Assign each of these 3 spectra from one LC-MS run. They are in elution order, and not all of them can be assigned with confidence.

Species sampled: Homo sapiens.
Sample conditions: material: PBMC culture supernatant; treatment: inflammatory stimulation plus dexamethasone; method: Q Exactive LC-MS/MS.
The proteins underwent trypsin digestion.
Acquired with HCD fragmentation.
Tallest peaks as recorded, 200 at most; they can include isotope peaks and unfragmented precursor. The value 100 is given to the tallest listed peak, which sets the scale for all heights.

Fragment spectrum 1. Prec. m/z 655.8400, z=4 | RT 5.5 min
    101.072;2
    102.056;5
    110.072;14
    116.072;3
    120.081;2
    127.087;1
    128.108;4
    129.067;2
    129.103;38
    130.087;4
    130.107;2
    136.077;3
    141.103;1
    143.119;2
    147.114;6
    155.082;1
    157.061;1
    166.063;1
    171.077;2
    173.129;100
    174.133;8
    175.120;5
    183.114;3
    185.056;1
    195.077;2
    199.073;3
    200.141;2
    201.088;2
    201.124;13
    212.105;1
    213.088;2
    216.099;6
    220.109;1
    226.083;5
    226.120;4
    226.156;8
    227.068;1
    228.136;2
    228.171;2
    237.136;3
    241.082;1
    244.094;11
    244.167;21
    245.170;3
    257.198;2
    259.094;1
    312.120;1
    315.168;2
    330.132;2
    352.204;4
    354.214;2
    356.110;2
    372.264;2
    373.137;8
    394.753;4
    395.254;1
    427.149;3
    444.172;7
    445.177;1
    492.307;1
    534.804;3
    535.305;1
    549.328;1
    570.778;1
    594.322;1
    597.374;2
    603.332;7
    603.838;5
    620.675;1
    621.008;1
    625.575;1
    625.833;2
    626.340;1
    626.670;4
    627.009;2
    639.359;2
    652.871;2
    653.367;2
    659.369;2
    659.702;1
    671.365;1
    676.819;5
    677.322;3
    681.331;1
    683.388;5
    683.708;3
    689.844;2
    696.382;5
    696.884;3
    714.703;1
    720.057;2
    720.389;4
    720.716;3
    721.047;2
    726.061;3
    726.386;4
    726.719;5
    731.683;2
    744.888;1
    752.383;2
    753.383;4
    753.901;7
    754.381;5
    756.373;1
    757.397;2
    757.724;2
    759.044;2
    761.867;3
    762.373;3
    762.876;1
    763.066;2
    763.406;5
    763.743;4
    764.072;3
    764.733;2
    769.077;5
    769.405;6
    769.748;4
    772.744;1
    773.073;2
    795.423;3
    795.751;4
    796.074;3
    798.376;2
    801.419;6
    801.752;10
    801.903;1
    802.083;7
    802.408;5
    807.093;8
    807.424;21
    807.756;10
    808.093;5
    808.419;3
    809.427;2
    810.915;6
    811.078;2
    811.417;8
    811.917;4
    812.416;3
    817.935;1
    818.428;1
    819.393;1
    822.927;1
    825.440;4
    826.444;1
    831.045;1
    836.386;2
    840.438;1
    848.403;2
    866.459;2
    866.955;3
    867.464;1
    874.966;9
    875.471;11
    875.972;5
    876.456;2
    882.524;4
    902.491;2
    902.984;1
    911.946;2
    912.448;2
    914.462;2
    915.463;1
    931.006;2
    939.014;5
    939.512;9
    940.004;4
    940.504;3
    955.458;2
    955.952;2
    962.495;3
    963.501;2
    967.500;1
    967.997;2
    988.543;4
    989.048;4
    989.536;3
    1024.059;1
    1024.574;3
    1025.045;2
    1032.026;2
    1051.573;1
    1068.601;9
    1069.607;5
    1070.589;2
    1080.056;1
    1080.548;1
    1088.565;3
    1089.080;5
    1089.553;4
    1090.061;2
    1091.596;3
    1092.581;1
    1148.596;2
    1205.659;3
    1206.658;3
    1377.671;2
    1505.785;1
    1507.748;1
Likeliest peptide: SLNEEAVKKDN(deam)SVHWERPQKPK
How sure: 0.75
Alternative assignments: SLN(deam)EEAVKKDNSVHWERPQKPK (0.20)
Localization is not certain.
Species: Homo sapiens
Peak assignments, assuming the first: 147.114 (y(1) +K), 244.167 (y(2) +P), 372.264 (y(3) +K), 597.374 (y(5) +PQ), 882.524 (y(7) +ER), 1068.601 (y(8) +W), 534.804 (y(8)²⁺), 1205.659 (y(9) +H), 603.332 (y(9)²⁺), 652.871 (y(10)²⁺ +V), 696.382 (y(11)²⁺ +S), 753.901 (y(12)²⁺ +N(deam)), 811.417 (y(13)²⁺ +D), 939.512 (y(15)²⁺ +KK), 626.670 (y(15)³⁺), 1024.574 (y(17)²⁺ +AV), 683.388 (y(17)³⁺), 1089.080 (y(18)²⁺ +E), 726.386 (y(18)³⁺), 807.424 (y(20)³⁺ +NE), 201.124 (b(2) +SL), 315.168 (b(3) +N), 129.103 (y(1)-H2O), 130.087 (y(1)-NH3), 226.156 (y(2)-H2O), 1051.573 (y(8)-NH3), 594.322 (y(9)-H2O²⁺), 744.888 (y(12)-H2O²⁺), 866.459 (y(14)-H2O²⁺), 866.955 (y(14)-NH3²⁺), 931.006 (y(15)-NH3²⁺), 183.114 (b(2)-H2O), 173.129 (a(2)), 200.141 (LN-CO internal), 201.088 (EA internal), 216.099 (NE-CO internal), 226.083 (NE-H2O internal), 226.120 (PQ internal), 228.136 (LN internal), 228.171 (VK internal), 237.136 (VH internal), 241.082 (EE-H2O internal), 244.094 (NE internal), 257.198 (KK internal), 259.094 (EE internal), 312.120 (EEA-H2O internal), 330.132 (EEA internal), 354.214 (PQK internal), 373.137 (NEE internal), 444.172 (NEEA internal), 101.072 (imm(Q)), 102.056 (imm(E)), 110.072 (imm(H)), 130.107 (y(1)-H2O+i), 174.133 (a(2)+i), 245.170 (y(2)+i), 445.177 (NEEA internal+i), 535.305 (y(8)²⁺+i), 603.838 (y(9)²⁺+i), 627.009 (y(15)³⁺+i), 653.367 (y(10)²⁺+i), 696.884 (y(11)²⁺+i), 726.719 (y(18)³⁺+i), 807.756 (y(20)³⁺+i), 808.093 (y(20)³⁺+2i), 811.917 (y(13)²⁺+i), 812.416 (y(13)²⁺+2i), 867.464 (y(14)-NH3²⁺+i), 1069.607 (y(8)+i), 1206.658 (y(9)+i)

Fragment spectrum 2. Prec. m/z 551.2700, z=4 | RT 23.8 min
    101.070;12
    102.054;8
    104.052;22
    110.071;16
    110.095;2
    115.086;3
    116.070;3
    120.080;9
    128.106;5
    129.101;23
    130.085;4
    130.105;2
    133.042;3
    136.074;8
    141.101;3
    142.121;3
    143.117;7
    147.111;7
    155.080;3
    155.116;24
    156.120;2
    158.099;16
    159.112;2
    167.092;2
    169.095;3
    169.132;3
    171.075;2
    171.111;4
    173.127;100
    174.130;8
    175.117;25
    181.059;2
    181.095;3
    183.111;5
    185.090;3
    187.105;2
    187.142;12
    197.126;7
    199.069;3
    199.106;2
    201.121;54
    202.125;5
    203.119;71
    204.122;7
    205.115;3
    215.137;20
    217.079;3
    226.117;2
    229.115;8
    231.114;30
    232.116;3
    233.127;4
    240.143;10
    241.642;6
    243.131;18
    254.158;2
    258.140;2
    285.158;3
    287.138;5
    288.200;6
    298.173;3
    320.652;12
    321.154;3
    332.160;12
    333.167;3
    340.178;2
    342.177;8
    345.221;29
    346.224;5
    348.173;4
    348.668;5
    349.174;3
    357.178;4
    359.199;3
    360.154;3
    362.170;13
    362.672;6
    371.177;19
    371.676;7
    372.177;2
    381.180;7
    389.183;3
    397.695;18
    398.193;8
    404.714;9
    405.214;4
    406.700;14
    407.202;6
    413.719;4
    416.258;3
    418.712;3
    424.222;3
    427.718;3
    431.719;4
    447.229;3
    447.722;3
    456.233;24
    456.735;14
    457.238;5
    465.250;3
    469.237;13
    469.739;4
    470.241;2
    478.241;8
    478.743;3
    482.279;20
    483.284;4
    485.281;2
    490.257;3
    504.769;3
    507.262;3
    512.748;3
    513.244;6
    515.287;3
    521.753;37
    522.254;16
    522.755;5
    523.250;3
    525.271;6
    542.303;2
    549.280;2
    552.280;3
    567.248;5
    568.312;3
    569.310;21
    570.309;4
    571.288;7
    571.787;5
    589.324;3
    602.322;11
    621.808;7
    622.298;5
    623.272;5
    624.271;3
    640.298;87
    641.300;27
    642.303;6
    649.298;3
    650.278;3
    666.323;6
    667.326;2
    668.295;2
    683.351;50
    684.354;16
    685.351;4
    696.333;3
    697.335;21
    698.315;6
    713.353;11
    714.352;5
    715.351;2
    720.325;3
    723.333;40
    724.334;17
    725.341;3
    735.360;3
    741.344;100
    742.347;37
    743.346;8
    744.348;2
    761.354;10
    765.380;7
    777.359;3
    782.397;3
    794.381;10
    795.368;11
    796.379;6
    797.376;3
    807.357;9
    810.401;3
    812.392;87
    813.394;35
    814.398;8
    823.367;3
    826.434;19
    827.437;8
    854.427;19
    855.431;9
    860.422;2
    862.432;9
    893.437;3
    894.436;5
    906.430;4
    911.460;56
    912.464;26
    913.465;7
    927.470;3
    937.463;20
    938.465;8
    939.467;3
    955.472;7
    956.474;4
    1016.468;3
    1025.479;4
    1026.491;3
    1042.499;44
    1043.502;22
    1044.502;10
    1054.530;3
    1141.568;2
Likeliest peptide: (ac)-M(ox)RPSTDTITVMVENSHGLR
How sure: 0.99
Calculated mass: 2201.0569 Da
Peak assignments: 175.117 (y(1) +R), 288.200 (y(2) +L), 345.221 (y(3) +G), 482.279 (y(4) +H), 241.642 (y(4)²⁺), 569.310 (y(5) +S), 285.158 (y(5)²⁺), 683.351 (y(6) +N), 342.177 (y(6)²⁺), 812.392 (y(7) +E), 406.700 (y(7)²⁺), 911.460 (y(8) +V), 456.233 (y(8)²⁺), 1042.499 (y(9) +M), 521.753 (y(9)²⁺), 348.173 (y(9)³⁺), 1141.568 (y(10) +V), 571.288 (y(10)²⁺), 621.808 (y(11)²⁺ +T), 465.250 (y(4)-NH3), 233.127 (y(4)-NH3²⁺), 666.323 (y(6)-NH3), 794.381 (y(7)-H2O), 795.368 (y(7)-NH3), 397.695 (y(7)-H2O²⁺), 894.436 (y(8)-NH3), 447.229 (y(8)-H2O²⁺), 447.722 (y(8)-NH3²⁺), 1025.479 (y(9)-NH3), 512.748 (y(9)-H2O²⁺), 513.244 (y(9)-NH3²⁺), 332.160 (TVM internal), 360.154 (MVE internal), 102.054 (imm(E)), 104.052 (imm(M)), 110.071 (imm(H)), 333.167 (TVM internal+i), 346.224 (y(3)+i), 398.193 (y(7)-H2O²⁺+i), 407.202 (y(7)²⁺+i), 456.735 (y(8)²⁺+i), 457.238 (y(8)²⁺+2i), 483.284 (y(4)+i), 522.254 (y(9)²⁺+i), 522.755 (y(9)²⁺+2i), 570.309 (y(5)+i), 571.787 (y(10)²⁺+i), 667.326 (y(6)-NH3+i), 684.354 (y(6)+i), 685.351 (y(6)+2i), 813.394 (y(7)+i), 814.398 (y(7)+2i), 912.464 (y(8)+i), 913.465 (y(8)+2i), 1026.491 (y(9)-NH3+i), 1043.502 (y(9)+i), 1044.502 (y(9)+2i)

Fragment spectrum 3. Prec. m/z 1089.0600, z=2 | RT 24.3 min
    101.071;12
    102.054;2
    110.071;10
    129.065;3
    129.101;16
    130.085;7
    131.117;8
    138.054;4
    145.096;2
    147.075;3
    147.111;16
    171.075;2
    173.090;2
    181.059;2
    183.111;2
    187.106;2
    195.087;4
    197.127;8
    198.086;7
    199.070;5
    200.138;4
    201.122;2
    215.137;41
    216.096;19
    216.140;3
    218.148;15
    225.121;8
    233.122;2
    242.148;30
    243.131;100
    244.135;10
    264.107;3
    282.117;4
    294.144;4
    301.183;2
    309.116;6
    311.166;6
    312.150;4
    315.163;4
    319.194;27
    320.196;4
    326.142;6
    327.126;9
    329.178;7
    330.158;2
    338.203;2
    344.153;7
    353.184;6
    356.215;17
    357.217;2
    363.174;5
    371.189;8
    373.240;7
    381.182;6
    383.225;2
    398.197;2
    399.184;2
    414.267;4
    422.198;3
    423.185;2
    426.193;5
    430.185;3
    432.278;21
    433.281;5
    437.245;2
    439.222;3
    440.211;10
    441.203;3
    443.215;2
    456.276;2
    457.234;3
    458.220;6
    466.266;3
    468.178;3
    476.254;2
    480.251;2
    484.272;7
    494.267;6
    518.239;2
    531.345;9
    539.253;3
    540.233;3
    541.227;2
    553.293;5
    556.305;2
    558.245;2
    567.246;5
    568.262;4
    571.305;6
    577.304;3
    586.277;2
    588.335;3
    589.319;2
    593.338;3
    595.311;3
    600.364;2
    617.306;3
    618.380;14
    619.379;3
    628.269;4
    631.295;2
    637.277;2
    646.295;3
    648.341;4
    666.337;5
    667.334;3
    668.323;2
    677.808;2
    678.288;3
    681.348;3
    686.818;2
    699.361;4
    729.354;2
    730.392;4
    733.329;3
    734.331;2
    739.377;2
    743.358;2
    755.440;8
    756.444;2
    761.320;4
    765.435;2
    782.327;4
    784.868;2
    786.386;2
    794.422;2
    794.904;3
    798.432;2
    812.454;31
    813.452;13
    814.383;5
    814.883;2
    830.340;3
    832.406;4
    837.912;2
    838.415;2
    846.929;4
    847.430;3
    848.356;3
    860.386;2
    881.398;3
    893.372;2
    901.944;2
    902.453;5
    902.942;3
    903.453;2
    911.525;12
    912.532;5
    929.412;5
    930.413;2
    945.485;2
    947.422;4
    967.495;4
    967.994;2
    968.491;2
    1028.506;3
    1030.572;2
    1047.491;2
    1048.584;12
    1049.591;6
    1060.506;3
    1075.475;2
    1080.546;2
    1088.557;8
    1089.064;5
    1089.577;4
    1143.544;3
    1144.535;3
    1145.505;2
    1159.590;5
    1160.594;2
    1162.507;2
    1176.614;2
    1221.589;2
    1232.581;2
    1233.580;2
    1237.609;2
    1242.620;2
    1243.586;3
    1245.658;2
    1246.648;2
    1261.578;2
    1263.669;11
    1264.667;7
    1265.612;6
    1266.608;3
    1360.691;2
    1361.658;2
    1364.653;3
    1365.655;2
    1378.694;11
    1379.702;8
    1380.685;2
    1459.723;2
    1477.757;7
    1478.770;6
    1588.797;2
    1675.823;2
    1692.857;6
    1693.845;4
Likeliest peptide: LEIQSQVDSQHVGHSVLTAK via the M+1 peak
How sure: 0.90
Calculated mass: 2175.1284 Da | Species: Homo sapiens
Peak assignments: 147.111 (y(1) +K), 218.148 (y(2) +A), 319.194 (y(3) +T), 432.278 (y(4) +L), 531.345 (y(5) +V), 618.380 (y(6) +S), 755.440 (y(7) +H), 812.454 (y(8) +G), 911.525 (y(9) +V), 1048.584 (y(10) +H), 1263.669 (y(12) +SQ), 1378.694 (y(13) +D), 1477.757 (y(14) +V), 1692.857 (y(16) +SQ), 846.929 (y(16)²⁺), 967.495 (y(18)²⁺ +IQ), 243.131 (b(2) +LE), 356.215 (b(3) +I), 484.272 (b(4) +Q), 571.305 (b(5) +S), 699.361 (b(6) +Q), 798.432 (b(7) +V), 129.101 (y(1)-H2O), 130.085 (y(1)-NH3), 200.138 (y(2)-H2O), 201.122 (y(2)-NH3), 301.183 (y(3)-H2O), 414.267 (y(4)-H2O), 600.364 (y(6)-H2O), 1030.572 (y(10)-H2O), 1245.658 (y(12)-H2O), 1360.691 (y(13)-H2O), 1361.658 (y(13)-NH3), 1588.797 (y(15)-NH3), 794.904 (y(15)-NH3²⁺), 1675.823 (y(16)-NH3), 901.944 (y(17)-H2O²⁺), 225.121 (b(2)-H2O), 338.203 (b(3)-H2O), 466.266 (b(4)-H2O), 553.293 (b(5)-H2O), 681.348 (b(6)-H2O), 814.383 (b(15)-H2O²⁺), 215.137 (a(2)), 456.276 (a(4)), 1088.557 (precursor²⁺), 145.096 (TA-CO internal), 173.090 (TA internal), 187.106 (SV internal), 195.087 (GH internal), 198.086 (QS-H2O internal), 216.096 (QS internal), 242.148 (IQ internal), 264.107 (GHS-H2O internal), 282.117 (GHS internal), 311.166 (IQS-H2O internal), 315.163 (SQV internal), 326.142 (QSQ-H2O internal), 329.178 (IQS internal), 344.153 (QSQ internal), 371.189 (EIQ internal), 381.182 (VGHS internal), 437.245 (HSVL internal), 457.234 (IQSQ internal), 458.220 (EIQS internal), 468.178 (DSQH internal), 101.071 (imm(Q)), 102.054 (imm(E)), 110.071 (imm(H)), 216.140 (a(2)+i), 244.135 (b(2)+i), 320.196 (y(3)+i), 357.217 (b(3)+i), 433.281 (y(4)+i), 619.379 (y(6)+i), 756.444 (y(7)+i), 813.452 (y(8)+i), 814.883 (b(15)-H2O²⁺+i), 847.430 (y(16)²⁺+i), 902.453 (y(17)-H2O²⁺+i), 912.532 (y(9)+i), 967.994 (y(18)²⁺+i), 968.491 (y(18)²⁺+2i), 1049.591 (y(10)+i), 1089.064 (precursor²⁺+i), 1264.667 (y(12)+i), 1379.702 (y(13)+i), 1478.770 (y(14)+i)